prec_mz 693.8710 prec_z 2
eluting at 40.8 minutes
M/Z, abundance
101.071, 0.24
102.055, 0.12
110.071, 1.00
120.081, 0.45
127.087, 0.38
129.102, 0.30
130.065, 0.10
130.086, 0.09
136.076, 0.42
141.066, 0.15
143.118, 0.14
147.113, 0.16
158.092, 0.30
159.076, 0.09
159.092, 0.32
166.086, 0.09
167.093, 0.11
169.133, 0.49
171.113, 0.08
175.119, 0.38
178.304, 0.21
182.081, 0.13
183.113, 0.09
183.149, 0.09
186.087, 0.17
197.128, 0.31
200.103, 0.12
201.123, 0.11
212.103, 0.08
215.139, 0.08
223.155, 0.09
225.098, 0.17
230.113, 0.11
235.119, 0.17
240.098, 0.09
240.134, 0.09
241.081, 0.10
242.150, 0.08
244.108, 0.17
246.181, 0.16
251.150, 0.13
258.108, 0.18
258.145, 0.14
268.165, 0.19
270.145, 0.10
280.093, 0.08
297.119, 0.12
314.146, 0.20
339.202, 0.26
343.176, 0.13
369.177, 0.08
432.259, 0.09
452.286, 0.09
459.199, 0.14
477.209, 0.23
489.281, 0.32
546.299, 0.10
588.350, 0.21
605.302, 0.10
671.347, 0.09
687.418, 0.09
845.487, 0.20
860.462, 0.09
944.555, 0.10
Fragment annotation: y1 +K (147.113); y2 +V (246.181); y3 +W (432.259); y4 +G (489.281); y5 +V (588.350); y6 +V (687.418); y8 +SA (845.487); y9 +V (944.555); b2 +NA (186.087); b3 +Q (314.146); y1-H2O (129.102); y1-NH3 (130.086); b3-NH3 (297.119); a2 (158.092); internal VSA-H2O (240.134); internal VSA (258.145); internal VGW (343.176); Imm-Q (101.071); Imm-E (102.055); Imm-W (159.092)
Candidates: {"NAQEVSAVVGWVK": "high"}
Modified residues: none
Molecular formula: C62H99N17O19
Intensity explained: 31%
Backbone bonds with an ion: 10 of 12
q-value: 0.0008
Protein's organism: Scylla paramamosain
Precursor neutral mass: 1385.727 Da

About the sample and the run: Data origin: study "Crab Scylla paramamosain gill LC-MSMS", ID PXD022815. Sample species: Scylla paramamosain. Proteins were proteolysed with trypsin. Fragment spectra were generated by HCD and measured on Orbitrap Fusion Lumos.